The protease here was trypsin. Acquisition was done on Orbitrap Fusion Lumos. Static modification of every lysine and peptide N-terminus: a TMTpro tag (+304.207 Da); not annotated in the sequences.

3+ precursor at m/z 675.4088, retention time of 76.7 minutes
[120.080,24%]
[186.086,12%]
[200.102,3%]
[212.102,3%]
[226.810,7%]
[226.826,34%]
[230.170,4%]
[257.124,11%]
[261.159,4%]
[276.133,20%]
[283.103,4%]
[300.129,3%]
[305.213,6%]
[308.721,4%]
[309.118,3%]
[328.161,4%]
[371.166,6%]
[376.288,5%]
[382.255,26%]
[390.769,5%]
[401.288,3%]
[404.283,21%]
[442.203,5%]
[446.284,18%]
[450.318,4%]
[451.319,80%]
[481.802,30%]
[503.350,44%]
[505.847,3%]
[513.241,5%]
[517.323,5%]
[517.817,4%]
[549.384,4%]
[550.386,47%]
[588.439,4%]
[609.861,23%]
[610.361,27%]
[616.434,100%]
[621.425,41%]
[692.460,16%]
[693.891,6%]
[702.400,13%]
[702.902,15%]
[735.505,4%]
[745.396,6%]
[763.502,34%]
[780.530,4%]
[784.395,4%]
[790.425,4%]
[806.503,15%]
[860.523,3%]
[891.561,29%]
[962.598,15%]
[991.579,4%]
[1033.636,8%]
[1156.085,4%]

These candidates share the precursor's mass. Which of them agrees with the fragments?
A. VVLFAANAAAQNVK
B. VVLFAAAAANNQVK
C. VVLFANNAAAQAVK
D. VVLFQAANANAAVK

VVLFQAANANAAVK, candidate D.

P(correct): 99%
Peak assignments:
* 120.080 = imm. F
* 186.086 = internal-AN
* 200.102 = internal-QA
* 257.124 = internal-AAN
* 261.159 = internal-LF
* 276.133 = internal-FQ
* 300.129 = internal-NAN
* 305.213 = intact tag
* 328.161 = internal-AANA
* 371.166 = internal-ANAN
* 376.288 = a1
* 404.283 = b1
* 451.319 = y1
* 503.350 = b2
* 550.386 = y2
* 588.439 = a3
* 616.434 = b3
* 621.425 = y3
* 692.460 = y4
* 735.505 = a4
* 763.502 = b4
* 806.503 = y5
* 891.561 = b5
* 962.598 = b6
* 991.579 = y7
* 1033.636 = b7